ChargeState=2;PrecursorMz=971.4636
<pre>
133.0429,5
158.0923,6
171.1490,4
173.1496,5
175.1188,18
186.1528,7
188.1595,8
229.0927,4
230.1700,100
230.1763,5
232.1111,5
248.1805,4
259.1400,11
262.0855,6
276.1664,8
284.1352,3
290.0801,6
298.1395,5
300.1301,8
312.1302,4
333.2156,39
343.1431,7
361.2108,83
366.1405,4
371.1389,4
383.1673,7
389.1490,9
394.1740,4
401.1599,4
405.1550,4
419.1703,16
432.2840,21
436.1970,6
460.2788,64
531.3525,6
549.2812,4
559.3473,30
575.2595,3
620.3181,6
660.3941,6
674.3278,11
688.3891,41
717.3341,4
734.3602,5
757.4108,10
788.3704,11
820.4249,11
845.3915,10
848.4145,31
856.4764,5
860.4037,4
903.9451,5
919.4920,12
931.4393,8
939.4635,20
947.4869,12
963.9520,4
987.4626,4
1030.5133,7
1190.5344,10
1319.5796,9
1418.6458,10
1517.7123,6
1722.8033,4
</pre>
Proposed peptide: (+229.16)-MVVEC(+57.02)VM(+15.99)NNAIC(+57.02)TR (confidence 99%)
Share of listed intensity explained: 81%
Backbone bonds with an ion: 12 of 13
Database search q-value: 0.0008
Protein's organism: Rattus norvegicus
Fragment ions: 175.1188 = y1 +R, 276.1664 = y2 +T, 436.1970 = y3 +C(+57.02), 549.2812 = y4 +I, 620.3181 = y5 +A, 734.3602 = y6 +N, 361.2108 = b1 +(+229.16)-M, 460.2788 = b2 +V, 559.3473 = b3 +V, 688.3891 = b4 +E, 848.4145 = b5 +C(+57.02), 947.4869 = b6 +V, 158.0923 = y1-NH3, 259.1400 = y2-NH3, 419.1703 = y3-NH3, 717.3341 = y6-NH3, 931.4393 = y8-CH4SO, 1030.5133 = y9-CH4SO, 1190.5344 = y10-CH4SO, 1319.5796 = y11-CH4SO, 1418.6458 = y12-CH4SO, 1517.7123 = y13-CH4SO, 333.2156 = a1, 432.2840 = a2, 531.3525 = a3, 660.3941 = a4, 820.4249 = a5, 919.4920 = a6, 939.4635 = prec-CH4SO++, 229.0927 = internal NN, 262.0855 = internal M(+15.99)N, 290.0801 = internal EC(+57.02), 300.1301 = internal NNA, 371.1389 = internal VEC(+57.02)-H2O, 389.1490 = internal VEC(+57.02), 133.0429 = imm C(cam), 230.1700 = cleaved tag

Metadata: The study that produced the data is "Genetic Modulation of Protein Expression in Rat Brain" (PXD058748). organism=Rattus norvegicus. Conditions of this sample: material: whole brain. Digestion was done with trypsin. The mass spectrometer used was Orbitrap Fusion, with HCD as the fragmentation method.